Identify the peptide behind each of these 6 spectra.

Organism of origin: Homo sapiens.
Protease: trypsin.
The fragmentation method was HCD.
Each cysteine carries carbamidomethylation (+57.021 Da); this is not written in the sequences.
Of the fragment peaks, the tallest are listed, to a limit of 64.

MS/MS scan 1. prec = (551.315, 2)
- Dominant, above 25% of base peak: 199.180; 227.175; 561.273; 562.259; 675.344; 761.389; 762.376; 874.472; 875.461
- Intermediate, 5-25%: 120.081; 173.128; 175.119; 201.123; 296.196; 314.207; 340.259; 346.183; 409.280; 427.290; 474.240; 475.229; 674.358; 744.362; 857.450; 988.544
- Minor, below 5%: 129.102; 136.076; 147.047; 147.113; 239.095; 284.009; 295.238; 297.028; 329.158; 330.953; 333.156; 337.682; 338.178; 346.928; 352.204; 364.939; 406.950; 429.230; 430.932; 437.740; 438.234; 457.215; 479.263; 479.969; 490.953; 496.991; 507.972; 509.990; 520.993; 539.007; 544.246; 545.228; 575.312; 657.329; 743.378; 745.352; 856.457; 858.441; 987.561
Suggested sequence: LLISLSQ(+0.98)GNR (very high)
Peaks accounted for:
175.119	y(1)
346.183	y(3)
475.229	y(4)
562.259	y(5)
675.344	y(6)
338.178	y(6) 2+
762.376	y(7)
875.461	y(8)
438.234	y(8) 2+
988.544	y(9)
227.175	b(2)
340.259	b(3)
427.290	b(4)
329.158	y(3)-NH3
457.215	y(4)-H2O
544.246	y(5)-H2O
545.228	y(5)-NH3
657.329	y(6)-H2O
744.362	y(7)-H2O
745.352	y(7)-NH3
857.450	y(8)-H2O
858.441	y(8)-NH3
429.230	y(8)-H2O 2+
409.280	b(4)-H2O
199.180	a(2)
173.128	int(IS-CO)
201.123	int(IS)
296.196	int(LIS-H2O)
314.207	int(LIS)

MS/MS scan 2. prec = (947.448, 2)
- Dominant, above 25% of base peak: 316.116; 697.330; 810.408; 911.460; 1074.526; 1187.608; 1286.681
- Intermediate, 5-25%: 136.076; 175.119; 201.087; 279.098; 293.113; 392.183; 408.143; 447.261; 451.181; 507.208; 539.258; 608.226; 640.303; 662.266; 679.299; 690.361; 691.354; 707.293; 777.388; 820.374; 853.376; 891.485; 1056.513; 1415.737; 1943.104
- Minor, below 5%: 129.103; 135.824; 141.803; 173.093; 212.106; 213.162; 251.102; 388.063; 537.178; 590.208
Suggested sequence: AEDYEVLYTIGTGSYGR (very high)
Peaks accounted for:
175.119	y(1)
539.258	y(5)
640.303	y(6)
697.330	y(7)
810.408	y(8)
911.460	y(9)
1074.526	y(10)
1187.608	y(11)
1286.681	y(12)
1415.737	y(13)
201.087	b(2)
316.116	b(3)
608.226	b(5)
707.293	b(6)
820.374	b(7)
1056.513	y(10)-H2O
590.208	b(5)-H2O
173.093	a(2)
679.299	a(6)
213.162	int(VL)
251.102	int(SY)
279.098	int(DY)
293.113	int(YE)
392.183	int(YEV)
408.143	int(EDY)
507.208	int(DYEV)
136.076	immonium Y

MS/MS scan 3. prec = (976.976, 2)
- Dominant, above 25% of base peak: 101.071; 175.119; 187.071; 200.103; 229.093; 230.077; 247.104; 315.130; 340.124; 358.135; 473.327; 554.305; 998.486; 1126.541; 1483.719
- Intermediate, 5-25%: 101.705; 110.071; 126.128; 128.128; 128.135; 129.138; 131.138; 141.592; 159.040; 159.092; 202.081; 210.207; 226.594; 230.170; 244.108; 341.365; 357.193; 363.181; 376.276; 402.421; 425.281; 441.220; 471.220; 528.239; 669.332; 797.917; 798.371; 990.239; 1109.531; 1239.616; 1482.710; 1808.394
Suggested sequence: (+43.01)-DAQIGWIQTVEDLHER (very high)
Peaks accounted for:
175.119	y(1)
441.220	y(3)
554.305	y(4)
669.332	y(5)
798.371	y(6)
998.486	y(8)
1126.541	y(9)
1239.616	y(10)
159.040	b(1)
230.077	b(2)
358.135	b(3)
471.220	b(4)
528.239	b(5)
1109.531	y(9)-NH3
340.124	b(3)-H2O
202.081	a(2)
200.103	int(AQ)
244.108	int(GW)
357.193	int(IGW)
101.071	immonium Q
110.071	immonium H
159.092	immonium W

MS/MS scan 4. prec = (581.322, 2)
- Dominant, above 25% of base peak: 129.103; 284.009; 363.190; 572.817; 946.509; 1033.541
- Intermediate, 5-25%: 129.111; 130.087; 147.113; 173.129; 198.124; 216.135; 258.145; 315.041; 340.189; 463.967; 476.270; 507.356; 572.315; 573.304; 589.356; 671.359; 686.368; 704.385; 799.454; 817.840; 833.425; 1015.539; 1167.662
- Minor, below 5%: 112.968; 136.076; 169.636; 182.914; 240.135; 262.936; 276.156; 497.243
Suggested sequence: KSLEDLLSEK (very high)
Peaks accounted for:
147.113	y(1)
276.156	y(2)
363.190	y(3)
476.270	y(4)
589.356	y(5)
704.385	y(6)
833.425	y(7)
946.509	y(8)
1033.541	y(9)
216.135	b(2)
686.368	b(6)
799.454	b(7)
1015.539	b(9)
129.103	y(1)-H2O
130.087	y(1)-NH3
258.145	y(2)-H2O
198.124	b(2)-H2O
572.315	precursor-H2O 2+
572.817	precursor-NH3 2+

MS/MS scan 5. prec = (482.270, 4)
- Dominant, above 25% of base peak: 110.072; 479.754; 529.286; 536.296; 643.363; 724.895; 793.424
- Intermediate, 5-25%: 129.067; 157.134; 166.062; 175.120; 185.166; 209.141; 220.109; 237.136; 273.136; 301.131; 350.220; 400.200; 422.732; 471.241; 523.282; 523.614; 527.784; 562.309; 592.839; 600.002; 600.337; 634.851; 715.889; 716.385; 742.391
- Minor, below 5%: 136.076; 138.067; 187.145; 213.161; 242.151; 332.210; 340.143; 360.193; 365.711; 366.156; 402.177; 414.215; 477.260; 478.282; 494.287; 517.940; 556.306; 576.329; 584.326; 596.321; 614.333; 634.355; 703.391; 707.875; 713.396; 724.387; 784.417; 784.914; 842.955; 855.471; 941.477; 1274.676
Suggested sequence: GAIVHYTILNNHVYRR (very high)
Peaks accounted for:
175.120	y(1)
494.287	y(3)
365.711	y(5) 2+
422.732	y(6) 2+
479.754	y(7) 2+
536.296	y(8) 2+
592.839	y(9) 2+
643.363	y(10) 2+
724.895	y(11) 2+
793.424	y(12) 2+
529.286	y(12) 3+
842.955	y(13) 2+
562.309	y(13) 3+
600.002	y(14) 3+
129.067	b(2)
242.151	b(3)
478.282	b(5)
742.391	b(7)
855.471	b(8)
477.260	y(3)-NH3
576.329	y(4)-NH3
414.215	y(6)-NH3 2+
941.477	y(7)-NH3
471.241	y(7)-NH3 2+
527.784	y(8)-NH3 2+
584.326	y(9)-NH3 2+
634.355	y(10)-H2O 2+
634.851	y(10)-NH3 2+
715.889	y(11)-H2O 2+
716.385	y(11)-NH3 2+
784.417	y(12)-H2O 2+
784.914	y(12)-NH3 2+
724.387	b(7)-H2O
185.166	int(IV-CO)
209.141	int(VH-CO)
213.161	int(IV)
237.136	int(VH)
273.136	int(HY-CO)
301.131	int(HY)
350.220	int(IVH)
366.156	int(NNH)
400.200	int(VHY)
402.177	int(HYT)
556.306	int(HVYR)
110.072	immonium H
136.076	immonium Y
600.337	y(14) 3+ M+1

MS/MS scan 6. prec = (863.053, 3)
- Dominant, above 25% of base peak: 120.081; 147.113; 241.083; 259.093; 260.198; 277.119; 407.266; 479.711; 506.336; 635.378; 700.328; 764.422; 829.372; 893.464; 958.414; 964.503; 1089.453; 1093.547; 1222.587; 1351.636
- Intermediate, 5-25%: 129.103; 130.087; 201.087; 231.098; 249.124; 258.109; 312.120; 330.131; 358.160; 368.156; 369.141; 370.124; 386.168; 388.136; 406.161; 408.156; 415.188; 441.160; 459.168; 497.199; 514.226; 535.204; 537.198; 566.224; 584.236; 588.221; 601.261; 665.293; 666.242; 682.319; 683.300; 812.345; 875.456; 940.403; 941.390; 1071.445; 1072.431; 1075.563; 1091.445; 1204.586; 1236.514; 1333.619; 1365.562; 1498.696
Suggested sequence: QEGAQSVEEMFEEEAEEEVFLK (very high)
Peaks accounted for:
147.113	y(1)
260.198	y(2)
407.266	y(3)
506.336	y(4)
635.378	y(5)
764.422	y(6)
893.464	y(7)
964.503	y(8)
1093.547	y(9)
1222.587	y(10)
1351.636	y(11)
1498.696	y(12)
258.109	b(2)
386.168	b(4)
514.226	b(5)
601.261	b(6)
700.328	b(7)
829.372	b(8)
958.414	b(9)
1089.453	b(10)
1236.514	b(11)
1365.562	b(12)
129.103	y(1)-H2O
130.087	y(1)-NH3
875.456	y(7)-H2O
1204.586	y(10)-H2O
1333.619	y(11)-H2O
241.083	b(2)-NH3
368.156	b(4)-H2O
369.141	b(4)-NH3
497.199	b(5)-NH3
584.236	b(6)-NH3
682.319	b(7)-H2O
683.300	b(7)-NH3
812.345	b(8)-NH3
940.403	b(9)-H2O
941.390	b(9)-NH3
1071.445	b(10)-H2O
1072.431	b(10)-NH3
201.087	int(EA)
231.098	int(EE-CO)
249.124	int(FE-CO)
259.093	int(EE)
277.119	int(FE)
312.120	int(EEA-H2O)
330.131	int(EEA)
358.160	int(VEE)
370.124	int(EEE-H2O)
388.136	int(EEE)
406.161	int(FEE)
408.156	int(EMF)
535.204	int(FEEE)
120.081	immonium F